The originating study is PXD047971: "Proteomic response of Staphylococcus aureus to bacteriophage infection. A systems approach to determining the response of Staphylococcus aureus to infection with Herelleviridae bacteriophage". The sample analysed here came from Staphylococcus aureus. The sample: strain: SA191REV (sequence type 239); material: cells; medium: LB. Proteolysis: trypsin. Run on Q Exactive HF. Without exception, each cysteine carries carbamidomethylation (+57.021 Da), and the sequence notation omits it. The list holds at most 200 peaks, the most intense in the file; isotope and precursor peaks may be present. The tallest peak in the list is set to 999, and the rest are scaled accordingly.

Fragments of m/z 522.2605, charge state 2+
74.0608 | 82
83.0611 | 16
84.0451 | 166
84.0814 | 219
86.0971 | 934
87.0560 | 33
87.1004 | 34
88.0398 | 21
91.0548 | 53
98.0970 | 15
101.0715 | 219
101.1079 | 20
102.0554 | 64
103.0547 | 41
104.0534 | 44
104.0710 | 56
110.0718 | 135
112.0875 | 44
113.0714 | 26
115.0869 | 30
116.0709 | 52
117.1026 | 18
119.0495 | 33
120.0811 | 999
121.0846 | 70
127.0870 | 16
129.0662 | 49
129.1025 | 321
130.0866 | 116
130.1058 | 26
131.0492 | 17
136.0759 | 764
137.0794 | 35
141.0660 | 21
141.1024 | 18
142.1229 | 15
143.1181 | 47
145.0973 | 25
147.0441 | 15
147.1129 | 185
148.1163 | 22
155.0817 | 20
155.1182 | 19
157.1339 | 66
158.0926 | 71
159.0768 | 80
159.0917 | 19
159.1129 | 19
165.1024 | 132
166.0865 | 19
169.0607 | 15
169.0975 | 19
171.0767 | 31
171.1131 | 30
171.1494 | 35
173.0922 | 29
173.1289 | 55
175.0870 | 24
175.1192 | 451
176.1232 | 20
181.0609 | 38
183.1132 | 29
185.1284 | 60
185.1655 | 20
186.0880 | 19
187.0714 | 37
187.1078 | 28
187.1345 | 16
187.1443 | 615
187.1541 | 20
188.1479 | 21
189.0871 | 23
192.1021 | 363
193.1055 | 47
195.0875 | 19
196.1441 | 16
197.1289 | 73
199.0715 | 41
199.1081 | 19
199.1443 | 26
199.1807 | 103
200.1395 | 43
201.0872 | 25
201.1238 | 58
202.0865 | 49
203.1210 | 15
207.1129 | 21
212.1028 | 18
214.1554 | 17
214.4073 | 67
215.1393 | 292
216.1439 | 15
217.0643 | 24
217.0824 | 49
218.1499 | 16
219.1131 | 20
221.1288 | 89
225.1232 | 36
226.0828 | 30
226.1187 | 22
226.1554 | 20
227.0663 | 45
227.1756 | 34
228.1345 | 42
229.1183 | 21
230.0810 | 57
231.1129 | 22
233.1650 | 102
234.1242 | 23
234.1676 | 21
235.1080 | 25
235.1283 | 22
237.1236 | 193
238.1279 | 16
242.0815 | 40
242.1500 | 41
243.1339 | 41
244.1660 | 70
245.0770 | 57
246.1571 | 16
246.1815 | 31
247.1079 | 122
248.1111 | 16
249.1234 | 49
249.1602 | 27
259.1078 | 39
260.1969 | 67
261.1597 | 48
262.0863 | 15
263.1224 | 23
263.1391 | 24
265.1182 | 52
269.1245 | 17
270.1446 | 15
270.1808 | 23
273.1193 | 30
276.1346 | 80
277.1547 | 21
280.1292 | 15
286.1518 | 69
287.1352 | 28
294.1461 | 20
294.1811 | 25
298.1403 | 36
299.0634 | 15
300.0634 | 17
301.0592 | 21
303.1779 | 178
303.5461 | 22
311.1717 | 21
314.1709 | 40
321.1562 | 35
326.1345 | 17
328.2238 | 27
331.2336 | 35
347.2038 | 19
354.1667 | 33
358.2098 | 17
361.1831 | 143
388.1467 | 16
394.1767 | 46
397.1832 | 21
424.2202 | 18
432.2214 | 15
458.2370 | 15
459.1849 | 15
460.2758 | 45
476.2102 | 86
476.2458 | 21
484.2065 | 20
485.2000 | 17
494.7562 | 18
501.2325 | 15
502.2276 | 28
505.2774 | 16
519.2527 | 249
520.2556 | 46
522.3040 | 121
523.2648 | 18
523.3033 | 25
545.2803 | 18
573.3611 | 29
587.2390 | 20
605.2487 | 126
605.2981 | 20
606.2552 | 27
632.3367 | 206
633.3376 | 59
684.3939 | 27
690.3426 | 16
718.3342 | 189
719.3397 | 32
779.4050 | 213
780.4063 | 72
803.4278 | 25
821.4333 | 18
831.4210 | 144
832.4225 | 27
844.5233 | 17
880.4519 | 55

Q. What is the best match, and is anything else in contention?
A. YTFLSEQR 0.99

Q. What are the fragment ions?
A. 175.1192 (y1), 303.1779 (y2), 432.2214 (y3), 519.2527 (y4), 632.3367 (y5), 779.4050 (y6), 880.4519 (y7), 265.1182 (b2), 158.0926 (y1-NH3), 286.1518 (y2-NH3), 502.2276 (y4-NH3), 247.1079 (b2-H2O), 394.1767 (b3-H2O), 237.1236 (a2), 173.1289 (internal LS-CO), 183.1132 (internal LS-H2O), 189.0871 (internal SE-CO), 199.0715 (internal SE-H2O), 201.1238 (internal LS), 217.0824 (internal SE), 221.1288 (internal TF-CO), 231.1129 (internal TF-H2O), 233.1650 (internal FL-CO), 249.1234 (internal TF), 261.1597 (internal FL), 74.0608 (Imm-T), 84.0451 (Imm-E-H2O), 86.0971 (Imm-L/I), 101.0715 (Imm-Q), 102.0554 (Imm-E), 112.0875 (Imm-R-NH3), 120.0811 (Imm-F), 136.0759 (Imm-Y), 87.1004 (Imm-L/I M+1), 121.0846 (Imm-F M+1), 137.0794 (Imm-Y M+1), 176.1232 (y1 M+1), 234.1676 (internal FL-CO M+1), 238.1279 (a2 M+1), 248.1111 (b2-H2O M+1), 520.2556 (y4 M+1), 633.3376 (y5 M+1), 780.4063 (y6 M+1)

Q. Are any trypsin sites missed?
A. No missed sites.

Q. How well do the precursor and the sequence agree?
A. The error is -1.8 ppm, given a calculated m/z of 522.2615.

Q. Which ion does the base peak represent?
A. It is Imm-F at m/z 120.0811: the immonium ion of phenylalanine.